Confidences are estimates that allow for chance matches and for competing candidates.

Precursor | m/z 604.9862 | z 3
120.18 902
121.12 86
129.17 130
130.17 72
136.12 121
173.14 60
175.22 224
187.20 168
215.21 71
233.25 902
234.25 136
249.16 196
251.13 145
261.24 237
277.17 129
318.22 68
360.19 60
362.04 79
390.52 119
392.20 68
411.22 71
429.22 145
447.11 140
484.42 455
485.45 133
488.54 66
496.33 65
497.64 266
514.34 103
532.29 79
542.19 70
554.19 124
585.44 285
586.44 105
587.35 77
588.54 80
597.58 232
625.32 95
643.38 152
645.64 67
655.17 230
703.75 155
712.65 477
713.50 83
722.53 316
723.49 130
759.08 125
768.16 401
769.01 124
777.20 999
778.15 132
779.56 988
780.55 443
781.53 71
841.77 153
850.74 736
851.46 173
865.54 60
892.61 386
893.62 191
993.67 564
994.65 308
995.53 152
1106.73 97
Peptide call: IFEDN[Deamidated]SLTIGHTPLVR, very likely, 90%
Modifications: deamidation on N5; Theoretical neutral mass: 1811.9418 Da; Intensity explained: 74%; Order not shown by the fragments: P13-V15
Peak identities:
ion	m/z
immonium F	120.18
y1+	175.22
a2+	233.25
b2+	261.24
y6++	362.04
y7++	390.52
y8++	447.11
y4+	484.42
y4+ isotope	485.45
y9-H2O++	488.54
y9++	497.64
y10++	554.19
y5+	585.44
y5+ isotope	586.44
y11-H2O++	588.54
y11++	597.58
y12++	655.17
y13++	712.65
y6+	722.53
y6+ isotope	723.49
y14-H2O++	768.16
y14++	777.20
y7+	779.56
y7+ isotope	780.55
y15++	850.74
y8+	892.61
y8+ isotope	893.62
y9+	993.67
y9+ isotope	994.65
y10+	1106.73

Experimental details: Cleaved with trypsin. Acquired on Orbitrap Fusion with HCD. Fragment masses are of low resolution, good to about 0.5 m/z.